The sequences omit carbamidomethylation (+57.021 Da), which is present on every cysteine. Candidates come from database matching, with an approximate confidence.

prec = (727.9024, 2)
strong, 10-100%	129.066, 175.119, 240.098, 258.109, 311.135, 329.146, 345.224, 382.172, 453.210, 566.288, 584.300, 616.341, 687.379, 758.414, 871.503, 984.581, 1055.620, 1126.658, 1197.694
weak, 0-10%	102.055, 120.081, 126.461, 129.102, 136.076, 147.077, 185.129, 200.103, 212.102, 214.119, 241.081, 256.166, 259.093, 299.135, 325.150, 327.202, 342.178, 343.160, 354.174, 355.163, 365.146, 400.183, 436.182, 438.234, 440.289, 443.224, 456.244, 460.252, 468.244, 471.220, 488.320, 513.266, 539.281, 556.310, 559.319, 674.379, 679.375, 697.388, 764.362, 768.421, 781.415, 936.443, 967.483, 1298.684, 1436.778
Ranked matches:
* EQAAALIAAGVDGLR - 0.99
Modifications: none
Precursor mass error: +0.9 ppm
Backbone bonds with an ion: 12 of 14
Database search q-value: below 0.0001
Protein match: Inosine-5'-monophosphate dehydrogenase (SMACR_02848, A0A8S8ZTT4)
Position in protein: 317-331
Observed mass: 1453.790 Da
Order taken from the database: E1-Q2, G13-L14
Interpreted peaks: 175.119: y1; 345.224: y3; 460.252: y4; 559.319: y5; 616.341: y6; 687.379: y7; 758.414: y8; 871.503: y9; 984.581: y10; 1055.620: y11; 1126.658: y12; 1197.694: y13; 258.109: b2; 329.146: b3; 400.183: b4; 471.220: b5; 584.300: b6; 697.388: b7; 768.421: b8; 443.224: y4-NH3; 240.098: b2-H2O; 241.081: b2-NH3; 311.135: b3-H2O; 382.172: b4-H2O; 453.210: b5-H2O; 566.288: b6-H2O; 679.375: b7-H2O; 102.055: a1; 556.310: a6; 129.066: internal-AG; 185.129: internal-AL; 200.103: internal-QA; 214.119: internal-AAA; 256.166: internal-AAL; 327.202: internal-AAAL; 342.178: internal-QAAA; 343.160: internal-AGVD

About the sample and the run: The sample under study is from Sordaria macrospora. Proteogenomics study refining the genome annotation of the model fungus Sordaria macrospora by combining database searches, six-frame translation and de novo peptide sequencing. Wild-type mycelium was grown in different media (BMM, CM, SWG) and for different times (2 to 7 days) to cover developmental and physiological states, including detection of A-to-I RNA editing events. Recorded for this sample: strain: R19027 (wild type); genotype: wild type; genome: PRJNA391581; material: mycelium; time: 7 days; medium: BMM liquid medium; method: trypsin digestion, pH 8. Proteins were cut into peptides with trypsin.